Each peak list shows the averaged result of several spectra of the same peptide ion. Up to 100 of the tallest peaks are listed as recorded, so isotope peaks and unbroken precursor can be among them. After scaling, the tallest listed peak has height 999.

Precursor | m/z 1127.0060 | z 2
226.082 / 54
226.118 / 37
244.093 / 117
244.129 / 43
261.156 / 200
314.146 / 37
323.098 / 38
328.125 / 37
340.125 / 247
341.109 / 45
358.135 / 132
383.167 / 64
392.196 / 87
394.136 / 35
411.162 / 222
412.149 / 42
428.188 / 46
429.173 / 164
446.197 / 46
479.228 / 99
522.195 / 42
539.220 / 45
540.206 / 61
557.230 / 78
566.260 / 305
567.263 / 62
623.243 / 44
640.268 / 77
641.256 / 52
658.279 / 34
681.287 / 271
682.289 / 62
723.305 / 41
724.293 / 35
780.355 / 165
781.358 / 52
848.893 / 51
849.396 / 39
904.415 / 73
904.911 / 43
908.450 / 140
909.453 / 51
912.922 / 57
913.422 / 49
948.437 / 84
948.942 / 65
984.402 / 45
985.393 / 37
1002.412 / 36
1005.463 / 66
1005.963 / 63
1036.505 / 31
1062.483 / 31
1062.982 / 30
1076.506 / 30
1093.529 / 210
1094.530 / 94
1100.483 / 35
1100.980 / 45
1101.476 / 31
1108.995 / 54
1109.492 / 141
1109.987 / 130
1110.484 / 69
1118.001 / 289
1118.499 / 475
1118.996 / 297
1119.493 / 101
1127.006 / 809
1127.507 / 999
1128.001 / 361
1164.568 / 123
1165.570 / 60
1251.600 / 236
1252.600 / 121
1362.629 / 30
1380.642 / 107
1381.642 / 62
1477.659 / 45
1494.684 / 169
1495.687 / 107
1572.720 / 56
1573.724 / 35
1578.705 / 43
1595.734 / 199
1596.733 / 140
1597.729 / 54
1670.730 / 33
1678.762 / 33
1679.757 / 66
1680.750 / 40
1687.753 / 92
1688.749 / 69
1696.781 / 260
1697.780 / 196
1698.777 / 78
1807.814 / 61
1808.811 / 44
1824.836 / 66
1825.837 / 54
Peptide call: ENNAQTTNESAGQKVDSSMNK
P(correct): 99%
PTMs: none
Explained intensity: 92%
Species: Escherichia coli
Order taken from the database: N20-K21
Ion assignments:
- y(2), 261.16
- y(3), 392.20
- y(4), 479.23
- y(5), 566.26
- y(6), 681.29
- y(7), 780.36
- y(8), 908.45
- y(9), 1036.51
- y(10), 1093.53
- y(11), 1164.57
- y(12), 1251.60
- y(13), 1380.64
- y(14), 1494.68
- y(15), 1595.73
- y(16), 1696.78
- y(16)++, 848.89
- y(17), 1824.84
- y(17)++, 912.92
- y(18)++, 948.44
- y(19)++, 1005.46
- y(20)++, 1062.48
- b(2), 244.09
- b(3), 358.14
- b(4), 429.17
- b(5), 557.23
- b(6), 658.28
- b(9), 1002.41
- b(15), 1572.72
- b(16), 1687.75
- y(2)-NH3, 244.13
- y(10)-NH3, 1076.51
- y(13)-H2O, 1362.63
- y(14)-NH3, 1477.66
- y(15)-NH3, 1578.71
- y(16)-H2O, 1678.76
- y(16)-NH3, 1679.76
- y(17)-NH3, 1807.81
- y(17)-NH3++, 904.42
- b(2)-H2O, 226.08
- b(3)-H2O, 340.13
- b(3)-NH3, 341.11
- b(4)-H2O, 411.16
- b(4)-NH3, 412.15
- b(5)-H2O, 539.22
- b(5)-NH3, 540.21
- b(6)-H2O, 640.27
- b(6)-NH3, 641.26
- b(9)-H2O, 984.40
- b(9)-NH3, 985.39
- b(16)-NH3, 1670.73
- precursor-H2O++, 1118.00
- precursor-NH3++, 1118.50
- precursor++, 1127.01
- internal NAQ, 314.15
- internal NNAQ, 428.19
- y(5) iso1, 567.26
- y(6) iso1, 682.29
- y(7) iso1, 781.36
- y(16)++ iso1, 849.40
- y(17)-NH3++ iso1, 904.91
- y(8) iso1, 909.45
- y(17)++ iso1, 913.42
- y(18)++ iso1, 948.94
- y(19)++ iso1, 1005.96
- y(20)++ iso1, 1062.98
- y(10) iso1, 1094.53
- precursor-NH3++ iso1, 1119.00
- precursor-NH3++ iso2, 1119.49
- precursor++ iso1, 1127.51
- precursor++ iso2, 1128.00
- y(11) iso1, 1165.57
- y(12) iso1, 1252.60
- y(13) iso1, 1381.64
- y(14) iso1, 1495.69
- b(15) iso1, 1573.72
- y(15) iso1, 1596.73
- y(15) iso2, 1597.73
- y(16)-NH3 iso1, 1680.75
- b(16) iso1, 1688.75
- y(16) iso1, 1697.78
- y(16) iso2, 1698.78
- y(17)-NH3 iso1, 1808.81
- y(17) iso1, 1825.84

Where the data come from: Species sampled: Escherichia coli. Acquired with HCD fragmentation.